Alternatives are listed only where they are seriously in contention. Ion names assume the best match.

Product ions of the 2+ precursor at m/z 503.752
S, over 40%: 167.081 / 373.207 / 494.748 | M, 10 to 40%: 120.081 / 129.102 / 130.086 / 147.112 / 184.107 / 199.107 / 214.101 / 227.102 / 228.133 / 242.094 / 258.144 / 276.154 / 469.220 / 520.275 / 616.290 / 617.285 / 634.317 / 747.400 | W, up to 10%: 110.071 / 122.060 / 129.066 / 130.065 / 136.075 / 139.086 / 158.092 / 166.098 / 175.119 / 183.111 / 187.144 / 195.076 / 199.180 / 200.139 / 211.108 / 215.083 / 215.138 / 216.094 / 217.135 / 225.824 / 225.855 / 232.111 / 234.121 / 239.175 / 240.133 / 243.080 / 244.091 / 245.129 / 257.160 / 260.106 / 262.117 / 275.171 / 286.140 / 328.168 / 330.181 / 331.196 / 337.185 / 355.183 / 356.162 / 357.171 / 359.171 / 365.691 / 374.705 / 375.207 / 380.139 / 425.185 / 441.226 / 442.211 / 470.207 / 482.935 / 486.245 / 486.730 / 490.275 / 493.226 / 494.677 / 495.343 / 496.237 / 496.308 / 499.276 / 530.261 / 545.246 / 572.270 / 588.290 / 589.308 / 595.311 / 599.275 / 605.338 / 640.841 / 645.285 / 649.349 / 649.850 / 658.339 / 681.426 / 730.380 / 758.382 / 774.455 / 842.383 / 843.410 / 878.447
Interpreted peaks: 120.08 = imm F; 129.10 = y1-H2O; 130.09 = y1-NH3; 147.11 = y1; 199.11 = int PE-CO; 200.14 = int LN-CO; 217.14 = int ML-CO; 227.10 = int PE; 228.13 = int LN; 232.11 = a2; 234.12 = int NF-CO; 242.09 = b2-H2O; 243.08 = b2-NH3; 245.13 = int ML; 258.14 = y2-H2O; 260.11 = b2; 262.12 = int NF; 276.15 = y2; 355.18 = b3-H2O; 356.16 = b3-NH3; 359.17 = int MLN; 365.69 = y6-NH3++; 373.21 = y3; 469.22 = b4-H2O; 470.21 = b4-NH3; 494.75 = precursor-H2O++; 520.28 = y4; 616.29 = b5-H2O; 634.32 = y5; 730.38 = y6-NH3; 747.40 = y6; 842.38 = b7-H2O; 878.45 = y7
Top candidate: QMLNFPEK
Reliability: confident
Lower-ranked matches: n/a
Mods: none
Matched intensity: 64%
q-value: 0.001
Taxon: Homo sapiens
Measured neutral mass: 1005.489 Da
Peptide ends: one end was not made by the enzyme
Residues whose order the peaks leave open: none

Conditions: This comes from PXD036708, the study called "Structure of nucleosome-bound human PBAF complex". The sample was sourced from Homo sapiens. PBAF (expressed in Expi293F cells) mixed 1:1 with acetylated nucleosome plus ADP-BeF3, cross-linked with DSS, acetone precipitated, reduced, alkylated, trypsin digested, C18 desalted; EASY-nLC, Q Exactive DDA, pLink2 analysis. The sample: strain: Expi293F; material: purified recombinant PBAF complex bound to acetylated nucleosome; treatment: DSS cross-linking with ADP-BeF3. Digest: trypsin. Run on Q Exactive, fragmented with HCD.